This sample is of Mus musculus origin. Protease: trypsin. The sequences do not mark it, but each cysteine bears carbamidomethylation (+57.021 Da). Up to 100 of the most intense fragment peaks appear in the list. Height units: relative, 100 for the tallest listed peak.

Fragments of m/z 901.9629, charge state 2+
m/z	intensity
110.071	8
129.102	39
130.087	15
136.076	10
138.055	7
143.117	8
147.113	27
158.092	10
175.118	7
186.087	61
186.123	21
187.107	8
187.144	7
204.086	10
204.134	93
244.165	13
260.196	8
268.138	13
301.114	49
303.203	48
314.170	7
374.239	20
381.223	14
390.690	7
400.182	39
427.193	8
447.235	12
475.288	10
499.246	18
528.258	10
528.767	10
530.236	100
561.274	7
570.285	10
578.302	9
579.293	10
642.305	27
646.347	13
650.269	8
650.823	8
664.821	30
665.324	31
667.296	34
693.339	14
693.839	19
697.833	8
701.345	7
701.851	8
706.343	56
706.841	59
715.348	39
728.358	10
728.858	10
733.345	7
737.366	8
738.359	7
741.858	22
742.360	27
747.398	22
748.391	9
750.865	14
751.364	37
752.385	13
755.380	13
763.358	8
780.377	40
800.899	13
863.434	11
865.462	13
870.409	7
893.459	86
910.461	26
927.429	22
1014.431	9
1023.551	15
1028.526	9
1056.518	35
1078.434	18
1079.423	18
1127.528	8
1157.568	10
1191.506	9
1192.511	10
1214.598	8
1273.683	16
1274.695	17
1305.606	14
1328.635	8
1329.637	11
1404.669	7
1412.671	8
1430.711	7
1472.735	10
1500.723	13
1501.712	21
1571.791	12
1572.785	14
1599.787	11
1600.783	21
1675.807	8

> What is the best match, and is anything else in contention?
- (pyro)-QRFDHILYTGNTAVGK (prob. 99%)

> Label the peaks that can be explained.
110.071 -> immonium H, 129.102 -> y1-H2O, 130.087 -> y1-NH3, 136.076 -> immonium Y, 147.113 -> y1, 186.123 -> y2-H2O, 187.107 -> y2-NH3, 204.134 -> y2, 268.138 -> b2, 303.203 -> y3, 374.239 -> y4, 475.288 -> y5, 528.767 -> b8++, 530.236 -> b4, 570.285 -> b9-H2O++, 579.293 -> b9++, 646.347 -> y7, 650.269 -> b5-NH3, 664.821 -> b11++, 665.324 -> b11++ M+1, 667.296 -> b5, 706.343 -> b12-H2O++, 706.841 -> b12-NH3++, 715.348 -> b12++, 741.858 -> b13-H2O++, 742.360 -> b13-NH3++, 747.398 -> y8, 750.865 -> b13++, 752.385 -> a6, 763.358 -> b6-NH3, 780.377 -> b6, 865.462 -> a7, 893.459 -> b7, 910.461 -> y9, 1023.551 -> y10, 1028.526 -> a8, 1056.518 -> b8, 1157.568 -> b9, 1214.598 -> b10, 1273.683 -> y12, 1274.695 -> y12 M+1, 1328.635 -> b11, 1329.637 -> b11 M+1, 1412.671 -> b12-NH3, 1500.723 -> b13, 1571.791 -> a14, 1572.785 -> a14 M+1, 1599.787 -> b14, 1600.783 -> b14 M+1

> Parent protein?
Aldehyde dehydrogenase family 3 member A2 (Aldh3a2, P47740), residues 176 to 191; the same sequence is also encoded elsewhere (other genes: 2).